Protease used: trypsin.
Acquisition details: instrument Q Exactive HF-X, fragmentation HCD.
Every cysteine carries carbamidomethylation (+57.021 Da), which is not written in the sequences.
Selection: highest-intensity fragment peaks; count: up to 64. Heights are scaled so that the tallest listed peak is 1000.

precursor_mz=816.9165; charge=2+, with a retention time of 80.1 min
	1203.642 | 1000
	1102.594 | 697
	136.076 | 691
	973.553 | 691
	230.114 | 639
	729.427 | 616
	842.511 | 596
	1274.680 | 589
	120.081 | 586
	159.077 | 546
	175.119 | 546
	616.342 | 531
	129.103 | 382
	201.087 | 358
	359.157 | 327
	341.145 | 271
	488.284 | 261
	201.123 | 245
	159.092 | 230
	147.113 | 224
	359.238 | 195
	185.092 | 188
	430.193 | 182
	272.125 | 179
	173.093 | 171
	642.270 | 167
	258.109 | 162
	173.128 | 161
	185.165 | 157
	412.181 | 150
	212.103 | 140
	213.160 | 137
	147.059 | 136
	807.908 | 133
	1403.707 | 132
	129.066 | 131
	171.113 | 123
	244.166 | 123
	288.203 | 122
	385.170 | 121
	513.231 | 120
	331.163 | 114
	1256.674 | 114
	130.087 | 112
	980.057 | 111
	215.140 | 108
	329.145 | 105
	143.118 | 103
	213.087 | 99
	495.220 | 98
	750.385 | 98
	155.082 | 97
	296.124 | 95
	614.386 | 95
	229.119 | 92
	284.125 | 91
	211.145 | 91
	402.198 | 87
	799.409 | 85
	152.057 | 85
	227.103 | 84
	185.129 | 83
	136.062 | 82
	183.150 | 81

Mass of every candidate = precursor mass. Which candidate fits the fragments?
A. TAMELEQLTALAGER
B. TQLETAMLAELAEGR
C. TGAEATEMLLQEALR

Which one? C, TGAEATEMLLQEALR. Matched b and y fragment ions: 3 for A, 3 for B and 15 for C.

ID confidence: 0.99
Fragment ions:
129.066 internal GA
155.082 internal AT-H2O
159.077 b2
173.093 internal AT
175.119 y1
185.129 internal AL
201.087 internal AE
212.103 b3-H2O
230.114 b3
258.109 internal QE
272.125 internal AEA
288.203 y2
329.145 internal QEA
331.163 a4
341.145 b4-H2O
359.157 b4
359.238 y3
402.198 a5
412.181 b5-H2O
430.193 b5
488.284 y4
513.231 b6-H2O
616.342 y5
642.270 b7-H2O
729.427 y6
807.908 parent-H2O²⁺
842.511 y7
973.553 y8
1102.594 y9
1203.642 y10
1256.674 y11-H2O
1274.680 y11